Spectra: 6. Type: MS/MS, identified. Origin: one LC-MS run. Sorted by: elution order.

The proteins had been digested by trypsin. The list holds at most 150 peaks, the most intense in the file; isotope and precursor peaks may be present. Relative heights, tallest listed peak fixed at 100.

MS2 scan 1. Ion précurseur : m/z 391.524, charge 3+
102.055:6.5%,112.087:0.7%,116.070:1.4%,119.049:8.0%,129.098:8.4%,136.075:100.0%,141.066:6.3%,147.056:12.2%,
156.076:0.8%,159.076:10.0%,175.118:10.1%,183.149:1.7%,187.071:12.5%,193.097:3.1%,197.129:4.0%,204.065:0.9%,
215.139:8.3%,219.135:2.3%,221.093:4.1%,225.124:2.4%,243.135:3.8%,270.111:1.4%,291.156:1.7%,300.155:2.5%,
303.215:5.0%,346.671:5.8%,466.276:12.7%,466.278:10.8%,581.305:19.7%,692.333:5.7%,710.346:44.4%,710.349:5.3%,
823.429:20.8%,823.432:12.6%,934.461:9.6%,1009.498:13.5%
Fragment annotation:
y1 +R 175.118
y2 +K 303.215
y3 +Y 466.278
y4 +D 581.305
y4++ 291.156
y5 +E 710.346
y6 +I 823.432
y8 +GE 1009.498
b2 +YG 221.093
y5-H2O 692.333
y5-H2O++ 346.671
y7-H2O 934.461
a2 193.097
int(GE-CO) 159.076
int(GE) 187.071
int(EI-CO) 215.139
int(EI-H2O) 225.124
int(EI) 243.135
int(GEI) 300.155
immonium E 102.055
immonium R-NH3 112.087
immonium Y 136.075
Best match: YGEIEDYKR
P(correct): 99%
Alternative assignments: none in contention
Chemical formula: C52H77N13O18
Bonds covered: 8 of 8
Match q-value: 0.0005

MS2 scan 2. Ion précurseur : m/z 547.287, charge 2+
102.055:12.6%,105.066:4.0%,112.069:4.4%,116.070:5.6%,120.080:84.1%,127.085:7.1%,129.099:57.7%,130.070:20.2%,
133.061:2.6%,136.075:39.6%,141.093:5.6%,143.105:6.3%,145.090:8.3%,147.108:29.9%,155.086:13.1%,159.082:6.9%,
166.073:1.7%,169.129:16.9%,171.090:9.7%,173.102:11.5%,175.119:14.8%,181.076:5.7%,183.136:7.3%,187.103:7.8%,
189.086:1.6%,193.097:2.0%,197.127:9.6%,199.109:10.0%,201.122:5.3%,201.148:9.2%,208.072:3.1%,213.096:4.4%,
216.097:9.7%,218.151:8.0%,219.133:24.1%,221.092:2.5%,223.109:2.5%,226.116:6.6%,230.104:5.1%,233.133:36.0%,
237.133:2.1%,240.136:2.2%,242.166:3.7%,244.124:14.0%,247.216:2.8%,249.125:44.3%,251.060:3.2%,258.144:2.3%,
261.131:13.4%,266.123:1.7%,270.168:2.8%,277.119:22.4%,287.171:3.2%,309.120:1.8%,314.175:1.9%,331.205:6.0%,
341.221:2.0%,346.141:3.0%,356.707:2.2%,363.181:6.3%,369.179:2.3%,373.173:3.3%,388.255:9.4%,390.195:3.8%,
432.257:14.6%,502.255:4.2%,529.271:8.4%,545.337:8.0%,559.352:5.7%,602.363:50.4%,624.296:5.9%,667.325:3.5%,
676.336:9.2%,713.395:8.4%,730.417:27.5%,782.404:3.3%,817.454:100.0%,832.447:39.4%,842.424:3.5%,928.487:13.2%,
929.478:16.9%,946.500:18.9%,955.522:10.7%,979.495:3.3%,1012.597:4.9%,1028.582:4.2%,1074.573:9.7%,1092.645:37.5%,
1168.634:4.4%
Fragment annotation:
y1 +R 175.119
y3 +GV 331.205
y4 +T 432.257
y5 +L 545.337
y6 +G 602.363
y7 +Q 730.417
y8 +S 817.454
y9 +E 946.500
b2 +FE 277.119
y7-NH3 713.395
y7-H2O++ 356.707
y9-H2O 928.487
y9-NH3 929.478
b3-H2O 346.141
a2 249.125
int(TGV-H2O) 240.136
int(TGV) 258.144
immonium E 102.055
immonium F 120.080
Best match: FESQGLTGVR
P(correct): 99%
Alternative assignments: none in contention
Chemical formula: C47H76N14O16
Bonds covered: 8 of 9
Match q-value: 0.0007

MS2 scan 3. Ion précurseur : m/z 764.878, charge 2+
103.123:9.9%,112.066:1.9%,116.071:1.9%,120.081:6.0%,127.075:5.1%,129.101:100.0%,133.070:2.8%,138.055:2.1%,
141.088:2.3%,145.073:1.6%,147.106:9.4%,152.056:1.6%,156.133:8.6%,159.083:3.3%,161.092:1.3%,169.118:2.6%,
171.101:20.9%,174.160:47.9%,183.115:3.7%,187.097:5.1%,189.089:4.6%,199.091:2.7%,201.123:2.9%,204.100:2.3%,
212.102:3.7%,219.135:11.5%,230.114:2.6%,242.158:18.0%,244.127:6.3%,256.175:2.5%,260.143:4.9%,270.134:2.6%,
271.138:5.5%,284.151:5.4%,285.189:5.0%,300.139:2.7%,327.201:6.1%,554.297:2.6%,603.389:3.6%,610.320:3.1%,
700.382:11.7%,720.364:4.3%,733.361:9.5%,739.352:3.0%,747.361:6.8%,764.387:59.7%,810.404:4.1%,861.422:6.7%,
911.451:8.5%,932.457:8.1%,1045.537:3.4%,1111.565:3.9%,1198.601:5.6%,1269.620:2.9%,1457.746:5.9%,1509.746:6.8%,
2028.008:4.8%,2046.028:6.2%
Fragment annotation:
y5 610.320
y6 +E 739.352
y7 +A 810.404
y8 +T 911.451
y10 +SI 1111.565
y11 +S 1198.601
y12 +A 1269.620
b2 +TS 189.089
y1-H2O 129.101
a2 161.092
immonium F 120.081
Best match: TSAASSITAETQFSK
P(correct): 90%
Alternative assignments: none in contention
Chemical formula: C64H105N17O26
Bonds covered: 8 of 14
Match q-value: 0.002

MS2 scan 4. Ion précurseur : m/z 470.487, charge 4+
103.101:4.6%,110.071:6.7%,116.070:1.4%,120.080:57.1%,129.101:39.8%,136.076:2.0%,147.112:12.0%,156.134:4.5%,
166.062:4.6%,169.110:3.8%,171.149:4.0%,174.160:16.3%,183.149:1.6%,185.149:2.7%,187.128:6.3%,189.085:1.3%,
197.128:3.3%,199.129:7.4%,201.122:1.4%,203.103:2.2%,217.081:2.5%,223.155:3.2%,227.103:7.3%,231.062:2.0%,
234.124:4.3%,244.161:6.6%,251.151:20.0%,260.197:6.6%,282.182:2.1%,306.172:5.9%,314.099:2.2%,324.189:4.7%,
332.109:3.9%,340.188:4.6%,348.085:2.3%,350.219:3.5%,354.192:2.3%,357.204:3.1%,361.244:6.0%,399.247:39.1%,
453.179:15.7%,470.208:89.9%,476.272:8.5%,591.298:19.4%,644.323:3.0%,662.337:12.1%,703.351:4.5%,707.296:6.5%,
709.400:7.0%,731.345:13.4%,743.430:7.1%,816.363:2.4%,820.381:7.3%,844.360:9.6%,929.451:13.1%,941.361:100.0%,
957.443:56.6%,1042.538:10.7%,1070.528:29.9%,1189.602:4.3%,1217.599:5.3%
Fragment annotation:
y1 +K 147.112
y2 +I 260.197
y3 +T 361.244
y4 +D 476.272
y5 +D 591.298
y6 +A 662.337
b2 +LH 251.151
b3 +V 350.219
b6 +EDH 731.345
b8 +PE 957.443
b9 +L 1070.528
b10 +F 1217.599
y1-H2O 129.101
y6-H2O 644.323
a2 223.155
a6 703.351
a8 929.451
a9 1042.538
a10 1189.602
int(DT-CO) 189.085
int(DT) 217.081
int(PE) 227.103
int(DD) 231.062
int(DDT-H2O) 314.099
int(DDT) 332.109
int(PEL) 340.188
immonium H 110.071
immonium F 120.080
Best match: LHVEDHPELFADDTIK
P(correct): 99%
Alternative assignments: none in contention
Chemical formula: C84H127N21O28
Bonds covered: 11 of 15
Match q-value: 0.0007

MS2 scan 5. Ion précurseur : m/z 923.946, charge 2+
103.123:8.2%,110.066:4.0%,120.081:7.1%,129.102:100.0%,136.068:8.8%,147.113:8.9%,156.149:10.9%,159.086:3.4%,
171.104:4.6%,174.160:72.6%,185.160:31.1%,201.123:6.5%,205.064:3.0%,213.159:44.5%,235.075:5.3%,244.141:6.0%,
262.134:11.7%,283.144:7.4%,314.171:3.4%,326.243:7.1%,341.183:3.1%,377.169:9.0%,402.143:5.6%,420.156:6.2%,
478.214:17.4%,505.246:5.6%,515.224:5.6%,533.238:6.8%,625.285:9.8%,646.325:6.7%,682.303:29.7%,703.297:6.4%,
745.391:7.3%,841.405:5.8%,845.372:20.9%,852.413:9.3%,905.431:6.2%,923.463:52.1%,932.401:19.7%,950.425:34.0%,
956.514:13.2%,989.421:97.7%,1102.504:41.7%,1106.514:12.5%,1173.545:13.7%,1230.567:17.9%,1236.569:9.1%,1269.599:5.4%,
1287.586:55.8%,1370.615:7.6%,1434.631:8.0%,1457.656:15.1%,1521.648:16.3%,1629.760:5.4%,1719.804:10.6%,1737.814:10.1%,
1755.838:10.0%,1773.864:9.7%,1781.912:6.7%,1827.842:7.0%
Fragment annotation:
y1 +K 147.113
y3 +DD 377.169
y4 +T 478.214
y5 +F 625.285
y6 +G 682.303
y7 +Y 845.372
y8 +S 932.401
y9 +G 989.421
y10 +I 1102.504
y11 +A 1173.545
y12 +G 1230.567
y13 +G 1287.586
y14 +M[Oxidation] 1434.631
y15 +S 1521.648
b2 +VL 213.159
b3 +L 326.243
b8 745.391
y1-H2O 129.102
y14-CH4SO 1370.615
y15-CH4SO 1457.656
int(LS) 201.123
int(M[Oxidation]G) 205.064
int(SM[Oxidation]) 235.075
immonium F 120.081
Best match: VLLSM[Oxidation]GGAIGSYGFTDDK
P(correct): 99%
Alternative assignments: none in contention
Chemical formula: C81H127N19O28S
Bonds covered: 15 of 17
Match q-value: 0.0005

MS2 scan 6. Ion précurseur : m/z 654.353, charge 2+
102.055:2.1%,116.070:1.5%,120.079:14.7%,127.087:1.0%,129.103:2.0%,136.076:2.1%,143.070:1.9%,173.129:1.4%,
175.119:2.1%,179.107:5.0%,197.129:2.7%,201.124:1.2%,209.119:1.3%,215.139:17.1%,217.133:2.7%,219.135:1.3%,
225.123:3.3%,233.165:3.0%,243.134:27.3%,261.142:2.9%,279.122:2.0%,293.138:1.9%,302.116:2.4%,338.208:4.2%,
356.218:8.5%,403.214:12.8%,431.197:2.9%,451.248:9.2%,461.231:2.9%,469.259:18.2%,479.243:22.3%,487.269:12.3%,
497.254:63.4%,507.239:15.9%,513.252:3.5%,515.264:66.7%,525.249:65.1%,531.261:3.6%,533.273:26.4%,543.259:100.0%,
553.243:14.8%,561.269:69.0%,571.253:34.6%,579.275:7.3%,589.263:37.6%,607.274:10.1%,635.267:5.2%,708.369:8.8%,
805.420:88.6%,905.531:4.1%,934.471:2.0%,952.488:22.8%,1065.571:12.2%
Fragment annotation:
y1 +R 175.119
y6 708.369
y7 +P 805.420
y7++ 403.214
y8 +F 952.488
y9 +L 1065.571
b2 +EL 243.134
b3 +L 356.218
y8-H2O 934.471
b2-H2O 225.123
b3-H2O 338.208
a1 102.055
a2 215.139
immonium F 120.079
Best match: ELLFPFGEISR
P(correct): 99%
Alternative assignments: none in contention
Chemical formula: C62H94N14O17
Bonds covered: 5 of 10
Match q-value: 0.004